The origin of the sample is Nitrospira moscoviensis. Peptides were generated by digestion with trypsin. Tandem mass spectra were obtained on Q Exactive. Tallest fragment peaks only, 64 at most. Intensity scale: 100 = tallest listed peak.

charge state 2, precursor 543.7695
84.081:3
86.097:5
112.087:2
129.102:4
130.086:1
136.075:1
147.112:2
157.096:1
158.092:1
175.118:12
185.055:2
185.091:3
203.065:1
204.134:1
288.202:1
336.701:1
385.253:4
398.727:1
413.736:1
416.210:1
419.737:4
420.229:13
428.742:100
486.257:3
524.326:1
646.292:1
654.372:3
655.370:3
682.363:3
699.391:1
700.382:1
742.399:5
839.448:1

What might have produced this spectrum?
DDPSMRPIR (high, 99%)

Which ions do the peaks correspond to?
86.10 imm L/I, 112.09 imm R-17, 157.10 internal-PS-28, 158.09 y1-17, 175.12 y1, 185.09 internal-PS, 203.07 a2, 288.20 y2, 336.70 y5^2, 385.25 y3, 419.74 y7-18^2, 420.23 y7-17^2, 428.74 y7^2, 486.26 y8^2, 524.33 y4-17, 655.37 y5-17, 682.36 internal-PSMRPI, 742.40 y6-17, 839.45 y7-17